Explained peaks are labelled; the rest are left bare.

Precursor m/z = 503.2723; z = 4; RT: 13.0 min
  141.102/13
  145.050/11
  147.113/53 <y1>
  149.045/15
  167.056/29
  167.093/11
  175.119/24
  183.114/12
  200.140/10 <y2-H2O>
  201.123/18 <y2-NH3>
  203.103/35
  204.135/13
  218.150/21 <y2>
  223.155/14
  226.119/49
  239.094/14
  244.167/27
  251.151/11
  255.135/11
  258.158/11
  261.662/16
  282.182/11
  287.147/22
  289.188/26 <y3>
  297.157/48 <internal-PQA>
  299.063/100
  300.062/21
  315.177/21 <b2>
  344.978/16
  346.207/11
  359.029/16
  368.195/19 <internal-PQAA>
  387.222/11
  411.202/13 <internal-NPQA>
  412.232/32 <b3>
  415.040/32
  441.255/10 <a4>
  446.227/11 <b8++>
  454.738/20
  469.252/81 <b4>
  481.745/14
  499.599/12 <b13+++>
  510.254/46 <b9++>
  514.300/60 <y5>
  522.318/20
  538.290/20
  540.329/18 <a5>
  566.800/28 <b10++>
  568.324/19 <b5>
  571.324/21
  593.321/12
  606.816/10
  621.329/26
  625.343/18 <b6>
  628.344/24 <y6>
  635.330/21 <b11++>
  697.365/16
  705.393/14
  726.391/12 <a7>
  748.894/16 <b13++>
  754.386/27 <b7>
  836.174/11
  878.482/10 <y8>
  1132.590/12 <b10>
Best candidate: (cam)-RTPGVGEHQLHINPQAAK
ID confidence: more likely than not
Competing matches: none close
Neutral mass: 2009.060 Da

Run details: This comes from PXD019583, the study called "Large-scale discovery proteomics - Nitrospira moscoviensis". The sample under study is from Nitrospira moscoviensis. Digestion enzyme: trypsin. Measurements were performed with Q Exactive as the instrument.